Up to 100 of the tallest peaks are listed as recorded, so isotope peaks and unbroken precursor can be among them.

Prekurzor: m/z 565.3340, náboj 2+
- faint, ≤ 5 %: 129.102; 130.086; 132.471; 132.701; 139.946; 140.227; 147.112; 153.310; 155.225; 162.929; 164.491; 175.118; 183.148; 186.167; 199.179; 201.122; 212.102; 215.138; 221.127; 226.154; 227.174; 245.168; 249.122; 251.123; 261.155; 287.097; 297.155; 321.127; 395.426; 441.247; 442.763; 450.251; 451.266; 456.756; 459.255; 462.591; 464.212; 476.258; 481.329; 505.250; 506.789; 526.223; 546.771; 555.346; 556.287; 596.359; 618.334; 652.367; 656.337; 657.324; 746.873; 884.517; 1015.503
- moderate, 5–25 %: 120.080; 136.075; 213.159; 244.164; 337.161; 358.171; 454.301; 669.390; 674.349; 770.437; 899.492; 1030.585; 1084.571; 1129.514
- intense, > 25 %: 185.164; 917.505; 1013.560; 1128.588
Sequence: VIFTNTPIPK
P(correct): 99%
Precursor error: -0.8 ppm
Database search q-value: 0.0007
Fragment matches: 147.112 -> y1, 244.164 -> y2, 454.301 -> y4, 555.346 -> y5, 669.390 -> y6, 770.437 -> y7, 917.505 -> y8, 459.255 -> y8++, 1030.585 -> y9, 213.159 -> b2, 129.102 -> y1-H2O, 130.086 -> y1-NH3, 226.154 -> y2-H2O, 652.367 -> y6-NH3, 899.492 -> y8-H2O, 450.251 -> y8-H2O++, 1013.560 -> y9-NH3, 506.789 -> y9-H2O++, 185.164 -> a2, 221.127 -> int. FT-CO, 249.122 -> int. FT, 464.212 -> int. FTNT, 120.080 -> imm F, 186.167 -> a2 isotope, 245.168 -> y2 isotope

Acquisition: Species of origin: Arabidopsis thaliana. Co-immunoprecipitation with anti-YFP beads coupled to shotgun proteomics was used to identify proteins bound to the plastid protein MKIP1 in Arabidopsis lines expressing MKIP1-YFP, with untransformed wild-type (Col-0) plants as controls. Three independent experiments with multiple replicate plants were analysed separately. Sample details: strain: Col-0; extract: anti-YFP co-immunoprecipitate. Proteins were subjected to digestion with trypsin. Mass spectrometer: Q Exactive. Where isotope peaks gave a fragment's charge, it was converted to its singly charged m/z.